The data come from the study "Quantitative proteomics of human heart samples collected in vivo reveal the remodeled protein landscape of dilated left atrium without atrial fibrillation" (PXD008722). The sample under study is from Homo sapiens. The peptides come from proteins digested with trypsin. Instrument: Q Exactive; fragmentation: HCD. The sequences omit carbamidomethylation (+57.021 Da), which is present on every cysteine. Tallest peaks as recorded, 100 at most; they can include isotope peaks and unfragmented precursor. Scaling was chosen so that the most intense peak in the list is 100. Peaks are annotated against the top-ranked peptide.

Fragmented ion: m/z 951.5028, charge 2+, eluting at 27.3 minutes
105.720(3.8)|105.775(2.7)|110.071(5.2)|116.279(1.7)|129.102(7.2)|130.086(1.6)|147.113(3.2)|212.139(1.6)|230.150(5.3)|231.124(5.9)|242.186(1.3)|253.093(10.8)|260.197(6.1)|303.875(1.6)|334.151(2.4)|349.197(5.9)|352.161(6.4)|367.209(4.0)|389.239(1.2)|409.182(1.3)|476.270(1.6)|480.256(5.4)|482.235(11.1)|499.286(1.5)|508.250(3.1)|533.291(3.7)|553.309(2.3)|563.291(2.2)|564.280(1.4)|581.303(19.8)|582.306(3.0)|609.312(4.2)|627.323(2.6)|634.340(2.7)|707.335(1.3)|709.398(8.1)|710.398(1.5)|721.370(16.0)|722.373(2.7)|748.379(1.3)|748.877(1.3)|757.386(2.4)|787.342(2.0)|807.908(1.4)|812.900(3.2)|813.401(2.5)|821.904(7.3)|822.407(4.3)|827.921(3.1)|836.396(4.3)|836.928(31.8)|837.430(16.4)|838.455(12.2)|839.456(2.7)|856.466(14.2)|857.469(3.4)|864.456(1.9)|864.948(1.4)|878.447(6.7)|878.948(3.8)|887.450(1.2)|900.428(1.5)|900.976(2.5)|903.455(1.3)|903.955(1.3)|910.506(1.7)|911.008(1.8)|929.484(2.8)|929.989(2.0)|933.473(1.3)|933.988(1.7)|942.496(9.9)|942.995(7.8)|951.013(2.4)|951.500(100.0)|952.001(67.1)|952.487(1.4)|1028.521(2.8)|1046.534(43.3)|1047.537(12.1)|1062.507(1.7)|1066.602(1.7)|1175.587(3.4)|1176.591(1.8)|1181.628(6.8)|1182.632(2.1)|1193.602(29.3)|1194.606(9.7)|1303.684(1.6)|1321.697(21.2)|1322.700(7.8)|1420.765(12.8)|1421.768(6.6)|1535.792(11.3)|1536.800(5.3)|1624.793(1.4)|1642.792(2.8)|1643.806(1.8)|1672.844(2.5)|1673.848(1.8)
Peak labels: 110.071 is imm(H), 129.102 is y1-H2O, 130.086 is y1-NH3, 147.113 is y1, 212.139 is b2-H2O, 230.150 is b2, 242.186 is y2-H2O, 253.093 is int. HD, 260.197 is y2, 349.197 is b3-H2O, 352.161 is int. HDV, 367.209 is b3, 389.239 is y3, 476.270 is y4, 480.256 is int. KHDV, 482.235 is b4, 533.291 is y5, 553.309 is a5, 563.291 is b5-H2O, 564.280 is b5-NH3, 581.303 is b5, 582.306 is b5 isotope, 634.340 is y6, 709.398 is b6, 710.398 is b6 isotope, 721.370 is y7, 722.373 is y7 isotope, 748.379 is b14-H2O(2+), 748.877 is b14-H2O(2+) isotope, 757.386 is b14(2+), 812.900 is b15-H2O(2+), 813.401 is b15-H2O(2+) isotope, 821.904 is b15(2+), 822.407 is b15(2+) isotope, 827.921 is y15-H2O(2+), 836.396 is y8, 836.928 is y15(2+), 837.430 is y15(2+) isotope, 838.455 is b7-H2O, 839.456 is b7-H2O isotope, 856.466 is b7, 857.469 is b7 isotope, 878.447 is b16(2+), 878.948 is b16(2+) isotope, 900.976 is y16(2+), 942.496 is precursor-H2O(2+), 942.995 is precursor-H2O(2+) isotope, 951.500 is precursor(2+), 952.001 is precursor(2+) isotope, 1028.521 is y10-H2O, 1046.534 is y10, 1047.537 is y10 isotope, 1066.602 is b9, 1175.587 is y11-H2O, 1176.591 is y11-H2O isotope, 1181.628 is b10, 1182.632 is b10 isotope, 1193.602 is y11, 1194.606 is y11 isotope, 1303.684 is y12-H2O, 1321.697 is y12, 1322.700 is y12 isotope, 1420.765 is y13, 1421.768 is y13 isotope, 1535.792 is y14, 1536.800 is y14 isotope, 1624.793 is b15-H2O, 1642.792 is b15, 1643.806 is b15 isotope, 1672.844 is y15, 1673.848 is y15 isotope
Proposed peptide: TKHDVKFPLDSTGSELK, 0.99
Modifications: none
Chemical formula: C84H136N22O28
Precursor mass error: +0.8 ppm
Bonds covered: 15 of 16
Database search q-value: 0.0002
Protein match: Ubiquitin domain-containing protein UBFD1 (UBFD1, O14562)
Position in protein: 95-111
Residues whose order the peaks leave open: P8-L9